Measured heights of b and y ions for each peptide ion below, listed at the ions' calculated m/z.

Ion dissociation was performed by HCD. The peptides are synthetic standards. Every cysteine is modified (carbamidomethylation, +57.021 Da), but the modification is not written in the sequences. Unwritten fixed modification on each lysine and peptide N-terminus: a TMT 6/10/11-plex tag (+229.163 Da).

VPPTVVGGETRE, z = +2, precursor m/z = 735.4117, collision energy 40
m_z:304.16 h:2 annotation:y2
m_z:329.24 h:65 annotation:b1
m_z:405.21 h:23 annotation:y3
m_z:426.29 h:3 annotation:b2
m_z:522.77 h:4 annotation:y10^2+
m_z:571.30 h:17 annotation:y11^2+
m_z:591.27 h:3 annotation:y5
m_z:624.39 h:4 annotation:b4
m_z:648.29 h:19 annotation:y6
m_z:723.46 h:5 annotation:b5
m_z:747.36 h:20 annotation:y7
m_z:822.53 h:1 annotation:b6
m_z:846.43 h:13 annotation:y8
m_z:947.48 h:15 annotation:y9
m_z:1044.53 h:27 annotation:y10
m_z:1065.61 h:1 annotation:b9
m_z:1141.58 h:100 annotation:y11

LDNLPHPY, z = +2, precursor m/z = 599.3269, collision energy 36
m_z:182.08 h:1 annotation:y1
m_z:279.13 h:56 annotation:y2
m_z:343.25 h:2 annotation:b1
m_z:416.19 h:2 annotation:y3
m_z:458.28 h:15 annotation:b2
m_z:460.26 h:7 annotation:b6^2+
m_z:513.25 h:3 annotation:y4
m_z:572.32 h:61 annotation:b3
m_z:685.41 h:100 annotation:b4
m_z:740.37 h:1 annotation:y6
m_z:782.46 h:14 annotation:b5
m_z:919.52 h:20 annotation:b6

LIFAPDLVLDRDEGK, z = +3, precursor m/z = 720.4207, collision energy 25
m_z:343.25 h:50 annotation:b1
m_z:417.24 h:100 annotation:y5^2+
m_z:433.30 h:25 annotation:y2
m_z:456.34 h:25 annotation:b2
m_z:637.37 h:100 annotation:y9^2+
m_z:886.52 h:25 annotation:b6

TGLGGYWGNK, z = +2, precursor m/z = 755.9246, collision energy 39
m_z:331.22 h:84 annotation:b1
m_z:376.28 h:100 annotation:y1
m_z:388.24 h:77 annotation:b2
m_z:490.32 h:56 annotation:y2
m_z:501.32 h:52 annotation:b3
m_z:547.34 h:91 annotation:y3
m_z:558.34 h:34 annotation:b4
m_z:615.37 h:50 annotation:b5
m_z:733.42 h:69 annotation:y4
m_z:778.43 h:51 annotation:b6
m_z:896.48 h:13 annotation:y5
m_z:953.50 h:15 annotation:y6
m_z:964.51 h:25 annotation:b7
m_z:1010.53 h:39 annotation:y7
m_z:1021.53 h:12 annotation:b8
m_z:1123.61 h:6 annotation:y8
m_z:1135.57 h:13 annotation:b9
m_z:1180.63 h:23 annotation:y9

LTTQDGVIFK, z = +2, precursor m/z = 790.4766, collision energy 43
m_z:343.25 h:100 annotation:b1
m_z:376.28 h:78 annotation:y1
m_z:444.30 h:49 annotation:b2
m_z:523.34 h:74 annotation:y2
m_z:545.35 h:22 annotation:b3
m_z:636.43 h:38 annotation:y3
m_z:673.41 h:13 annotation:b4
m_z:735.50 h:5 annotation:y4
m_z:788.44 h:49 annotation:b5
m_z:792.52 h:28 annotation:y5
m_z:845.46 h:44 annotation:b6
m_z:907.55 h:8 annotation:y6
m_z:944.53 h:25 annotation:b7
m_z:1035.60 h:3 annotation:y7
m_z:1057.61 h:8 annotation:b8
m_z:1136.65 h:3 annotation:y8
m_z:1204.68 h:2 annotation:b9
m_z:1237.70 h:4 annotation:y9

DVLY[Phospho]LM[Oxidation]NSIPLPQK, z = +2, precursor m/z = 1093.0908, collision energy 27
m_z:345.20 h:8 annotation:b1
m_z:376.28 h:17 annotation:y1
m_z:444.27 h:11 annotation:b2
m_z:504.33 h:2 annotation:y2
m_z:557.35 h:10 annotation:b3
m_z:601.39 h:70 annotation:y3
m_z:714.47 h:3 annotation:y4
m_z:800.38 h:12 annotation:b4
m_z:811.52 h:100 annotation:y5
m_z:913.46 h:8 annotation:b5
m_z:924.61 h:8 annotation:y6
m_z:1011.64 h:6 annotation:y7
m_z:1125.68 h:5 annotation:y8
m_z:1174.54 h:5 annotation:b7
m_z:1261.57 h:5 annotation:b8
m_z:1272.72 h:4 annotation:y9
m_z:1374.66 h:17 annotation:b9
m_z:1385.80 h:3 annotation:y10
m_z:1584.79 h:16 annotation:b11
m_z:1628.83 h:2 annotation:y11
m_z:1741.92 h:3 annotation:y12
m_z:1809.91 h:2 annotation:b13

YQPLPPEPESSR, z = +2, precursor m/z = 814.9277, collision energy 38
m_z:175.12 h:25 annotation:y1
m_z:262.15 h:6 annotation:y2
m_z:349.18 h:22 annotation:y3
m_z:393.23 h:94 annotation:b1
m_z:449.72 h:10 annotation:y8^2+
m_z:521.29 h:100 annotation:b2
m_z:575.28 h:70 annotation:y5
m_z:618.34 h:17 annotation:b3
m_z:731.43 h:49 annotation:b4
m_z:801.37 h:9 annotation:y7
m_z:898.43 h:54 annotation:y8
m_z:1011.51 h:7 annotation:y9
m_z:1054.58 h:9 annotation:b7
m_z:1108.56 h:50 annotation:y10
m_z:1236.62 h:8 annotation:y11

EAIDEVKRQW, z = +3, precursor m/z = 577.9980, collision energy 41
m_z:205.10 h:8 annotation:y1
m_z:333.16 h:2 annotation:y2
m_z:359.21 h:36 annotation:b1
m_z:423.76 h:2 annotation:y4^2+
m_z:430.25 h:58 annotation:b2
m_z:473.30 h:32 annotation:y5^2+
m_z:489.26 h:7 annotation:y3
m_z:537.82 h:43 annotation:y6^2+
m_z:543.33 h:27 annotation:b3
m_z:595.33 h:4 annotation:y7^2+
m_z:622.37 h:21 annotation:b7^2+
m_z:651.87 h:5 annotation:y8^2+
m_z:658.36 h:100 annotation:b4
m_z:687.39 h:19 annotation:y9^2+
m_z:700.42 h:4 annotation:b8^2+
m_z:787.40 h:53 annotation:b5
m_z:846.51 h:2 annotation:y4
m_z:886.47 h:13 annotation:b6
m_z:945.58 h:2 annotation:y5
m_z:1074.63 h:3 annotation:y6
m_z:1189.65 h:6 annotation:y7
m_z:1302.74 h:2 annotation:y8
m_z:1373.77 h:2 annotation:y9

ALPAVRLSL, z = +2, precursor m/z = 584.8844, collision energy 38
m_z:219.13 h:28 annotation:y2
m_z:301.21 h:96 annotation:b1
m_z:332.22 h:3 annotation:y3
m_z:378.24 h:3 annotation:y7^2+
m_z:414.29 h:100 annotation:b2
m_z:419.28 h:73 annotation:b6^2+
m_z:475.82 h:10 annotation:b7^2+
m_z:488.32 h:5 annotation:y4
m_z:511.34 h:3 annotation:b3
m_z:519.34 h:24 annotation:b8^2+
m_z:582.38 h:76 annotation:b4
m_z:587.39 h:4 annotation:y5
m_z:658.42 h:3 annotation:y6
m_z:681.45 h:21 annotation:b5
m_z:755.48 h:66 annotation:y7
m_z:868.56 h:20 annotation:y8

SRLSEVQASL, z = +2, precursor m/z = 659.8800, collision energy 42
m_z:132.10 h:19 annotation:y1
m_z:219.13 h:31 annotation:y2
m_z:317.20 h:2 annotation:b1
m_z:401.73 h:72 annotation:b5^2+
m_z:451.27 h:22 annotation:b6^2+
m_z:473.30 h:5 annotation:b2
m_z:515.30 h:100 annotation:b7^2+
m_z:550.82 h:17 annotation:b8^2+
m_z:594.33 h:7 annotation:b9^2+
m_z:673.42 h:2 annotation:b4
m_z:802.46 h:24 annotation:b5
m_z:901.53 h:12 annotation:b6
m_z:1029.59 h:8 annotation:b7
m_z:1100.63 h:1 annotation:b8

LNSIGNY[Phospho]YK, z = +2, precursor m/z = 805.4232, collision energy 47
m_z:343.25 h:89 annotation:b1
m_z:376.28 h:72 annotation:y1
m_z:457.30 h:100 annotation:b2
m_z:539.34 h:34 annotation:y2
m_z:544.33 h:79 annotation:b3
m_z:657.41 h:16 annotation:b4
m_z:714.43 h:15 annotation:b5
m_z:782.37 h:4 annotation:y3
m_z:828.48 h:15 annotation:b6
m_z:953.43 h:10 annotation:y5